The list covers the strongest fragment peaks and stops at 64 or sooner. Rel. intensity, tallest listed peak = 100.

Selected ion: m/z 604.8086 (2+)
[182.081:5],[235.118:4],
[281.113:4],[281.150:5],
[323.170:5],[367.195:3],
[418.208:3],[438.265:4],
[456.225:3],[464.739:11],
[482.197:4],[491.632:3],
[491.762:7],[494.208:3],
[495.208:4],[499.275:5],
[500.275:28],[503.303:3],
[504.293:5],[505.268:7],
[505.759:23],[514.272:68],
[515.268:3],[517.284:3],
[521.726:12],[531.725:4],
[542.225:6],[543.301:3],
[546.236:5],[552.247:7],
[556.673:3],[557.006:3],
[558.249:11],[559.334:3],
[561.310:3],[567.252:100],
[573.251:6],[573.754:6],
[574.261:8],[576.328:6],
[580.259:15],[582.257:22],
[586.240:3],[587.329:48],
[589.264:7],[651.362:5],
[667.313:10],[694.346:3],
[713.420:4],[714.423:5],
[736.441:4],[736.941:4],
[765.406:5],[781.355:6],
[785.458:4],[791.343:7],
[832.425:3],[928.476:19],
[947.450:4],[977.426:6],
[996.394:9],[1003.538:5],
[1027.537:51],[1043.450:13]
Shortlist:
1. SRFIFNYVY (0.99)
Calculated monoisotopic mass: 1207.6026 Da
Explained intensity: 31%
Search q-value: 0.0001
Precursor neutral mass: 1207.603 Da
Marked peaks: 182.081 = y(1) | 281.150 = y(2) | 456.225 = b(7)-NH3++ | 464.739 = b(7)++ | 504.293 = b(4) | 505.268 = b(8)-H2O++ | 505.759 = b(8)-NH3++ | 514.272 = b(8)++ | 651.362 = b(5) | 765.406 = b(6) | 928.476 = b(7) | 1027.537 = b(8)

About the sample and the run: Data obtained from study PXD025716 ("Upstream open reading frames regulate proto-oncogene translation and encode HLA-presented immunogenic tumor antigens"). The biological source of the sample is Homo sapiens. HLA class I immunoaffinity purification with pan-HLA antibody W6/32 from CD34-enriched progenitor cells; peptides separated on 25 cm PepMap nano-LC column, 90 min gradient, Orbitrap Fusion Lumos, data-dependent top-speed CID, m/z 400–650. Recorded for this sample: material: CD34-enriched hematopoietic progenitor cells from mobilized blood; clinical group: benign (no hematological malignancy); extract: HLA class I peptides (W6/32 immunoaffinity); method: nano-LC-MS/MS, Orbitrap Fusion Lumos, CID, positive. Which protease was used? None; the peptides were measured undigested. Fragmentation: CID.